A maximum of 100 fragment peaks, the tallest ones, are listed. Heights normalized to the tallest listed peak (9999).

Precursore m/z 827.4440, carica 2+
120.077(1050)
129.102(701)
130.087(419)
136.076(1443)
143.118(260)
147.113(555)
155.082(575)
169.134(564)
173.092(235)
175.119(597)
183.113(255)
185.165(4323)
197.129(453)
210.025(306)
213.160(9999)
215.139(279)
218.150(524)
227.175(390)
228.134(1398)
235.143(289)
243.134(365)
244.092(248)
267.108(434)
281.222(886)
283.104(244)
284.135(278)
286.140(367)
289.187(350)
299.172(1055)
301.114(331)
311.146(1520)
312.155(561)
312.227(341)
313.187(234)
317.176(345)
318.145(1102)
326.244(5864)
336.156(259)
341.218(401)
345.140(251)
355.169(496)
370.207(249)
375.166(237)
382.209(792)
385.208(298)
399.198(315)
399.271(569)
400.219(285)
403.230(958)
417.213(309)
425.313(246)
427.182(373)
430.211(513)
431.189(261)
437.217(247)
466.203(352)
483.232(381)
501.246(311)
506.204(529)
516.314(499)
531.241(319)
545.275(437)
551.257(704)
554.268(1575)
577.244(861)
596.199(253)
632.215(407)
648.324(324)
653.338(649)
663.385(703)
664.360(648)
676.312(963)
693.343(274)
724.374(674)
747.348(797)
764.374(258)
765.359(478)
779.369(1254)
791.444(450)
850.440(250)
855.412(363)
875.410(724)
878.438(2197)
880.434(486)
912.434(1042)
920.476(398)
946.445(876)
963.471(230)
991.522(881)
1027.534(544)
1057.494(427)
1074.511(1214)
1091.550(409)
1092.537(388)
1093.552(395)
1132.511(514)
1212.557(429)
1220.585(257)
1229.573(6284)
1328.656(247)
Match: VIIVPGYGMAVAQAQH
Match probability: 0.99
Mods: none
Theoretical neutral mass: 1652.8708 Da
Error: +1.6 ppm
Explained intensity: 54%
Bond coverage: 12 of 15
Specificity: one end was not made by the enzyme
Explained peaks: 213.160 = b2, 1229.573 = y12, 326.244 = b3, 185.165 = a2, 554.268 = y5, 136.076 = imm. Y, 318.145 = internal-PGY, 299.172 = internal-VAQ, 912.434 = y9, 577.244 = internal-PGYGMA, 724.374 = y7, 653.338 = y6, 155.082 = internal-PG, 169.134 = internal-VP-CO, 506.204 = internal-PGYGM, 1132.511 = y11, 355.169 = y3, 197.129 = internal-VP, 267.108 = y2-NH3, 1212.557 = y12-NH3, 227.175 = internal-II, 483.232 = y4, 855.412 = y8, 466.203 = y4-NH3, 399.198 = internal-AQAQ, 417.213 = internal-VPGY, 284.135 = y2, 370.207 = internal-AVAQ, 1328.656 = y13, 425.313 = b4, 375.166 = internal-PGYG

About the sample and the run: Proteolysis: trypsin. The mass spectrometer used for acquisition was Q Exactive.